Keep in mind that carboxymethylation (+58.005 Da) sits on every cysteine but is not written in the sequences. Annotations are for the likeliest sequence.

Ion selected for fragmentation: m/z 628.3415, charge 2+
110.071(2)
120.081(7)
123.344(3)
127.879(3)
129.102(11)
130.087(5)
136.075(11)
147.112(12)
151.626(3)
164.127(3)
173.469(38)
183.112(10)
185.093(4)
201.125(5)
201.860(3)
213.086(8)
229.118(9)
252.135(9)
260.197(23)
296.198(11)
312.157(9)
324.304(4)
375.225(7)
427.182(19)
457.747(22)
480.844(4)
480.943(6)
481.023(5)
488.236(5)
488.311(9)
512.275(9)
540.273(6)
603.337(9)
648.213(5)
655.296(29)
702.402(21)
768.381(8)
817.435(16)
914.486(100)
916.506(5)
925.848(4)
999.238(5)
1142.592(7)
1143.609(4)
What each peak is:
ion	m/z
y1+ +K	147.112
y2+ +L	260.197
y3+ +D	375.225
y4+ +L	488.311
y5+ +D	603.337
y6+ +V	702.402
y7+ +D	817.435
y8+ +P	914.486
y8++	457.747
y10+ +S(fo)I	1142.592
b2+ +IS(fo)	229.118
b7+	768.381
y1-H2O+	129.102
y1-NH3+	130.087
a2+	201.125
internal-PD-CO	185.093
internal-PD	213.086
internal-PDV	312.157
internal-PDVD	427.182
internal-PDVDLD	655.296
Peptide: IS(fo)IPDVDLDLK
Reliability: 55%
Alternatives: (fo)-ISIPDVDLDLK - 20%; anything else - 25%

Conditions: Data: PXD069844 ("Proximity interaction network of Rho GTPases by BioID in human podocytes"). Organism of origin: Homo sapiens. Experimental condition: material: immortalized podocytes, streptavidin pulldown. Proteins were proteolysed with trypsin. The spectra were recorded on Orbitrap Fusion.